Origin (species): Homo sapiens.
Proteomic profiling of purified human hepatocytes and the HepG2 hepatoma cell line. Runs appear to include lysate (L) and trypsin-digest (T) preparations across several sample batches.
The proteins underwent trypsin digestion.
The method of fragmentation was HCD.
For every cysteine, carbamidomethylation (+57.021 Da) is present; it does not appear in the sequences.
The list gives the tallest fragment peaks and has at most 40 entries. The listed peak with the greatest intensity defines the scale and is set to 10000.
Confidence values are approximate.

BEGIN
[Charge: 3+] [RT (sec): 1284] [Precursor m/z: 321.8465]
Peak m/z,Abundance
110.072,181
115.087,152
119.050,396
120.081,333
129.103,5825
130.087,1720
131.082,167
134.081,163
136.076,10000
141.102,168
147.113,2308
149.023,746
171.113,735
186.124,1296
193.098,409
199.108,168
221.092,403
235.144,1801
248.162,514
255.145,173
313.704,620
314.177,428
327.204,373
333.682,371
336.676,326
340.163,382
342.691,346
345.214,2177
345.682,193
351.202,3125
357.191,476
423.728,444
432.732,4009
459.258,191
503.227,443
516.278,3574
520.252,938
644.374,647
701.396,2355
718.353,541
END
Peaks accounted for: 147.11 = y1, 248.16 = y2, 345.21 = y3, 459.26 = y4, 516.28 = y5, 644.37 = y6, 701.40 = y7, 351.20 = y7++, 432.73 = y8++, 129.10 = y1-H2O, 130.09 = y1-NH3, 327.20 = y3-H2O, 314.18 = y6-NH3++, 342.69 = y7-NH3++, 423.73 = y8-H2O++, 235.14 = a2, 171.11 = PT-CO internal, 186.12 = GK internal, 193.10 = YG-CO internal, 199.11 = PT internal, 221.09 = YG internal, 357.19 = GKGN internal, 136.08 = imm Y
Plausible peptides:
1. VYGKGNPTK 99%
Formula: C43H70N12O13; Precursor mass error: -0.9 ppm; Intensity explained: 87%; Backbone bonds with an ion: 8 of 8; Protein: Carbamoyl-phosphate synthase [ammonia], mitochondrial (CPS1, P31327); Protein positions: 211-219; Species: Homo sapiens; Precursor neutral mass: 962.518 Da; Residues whose order the peaks leave open: none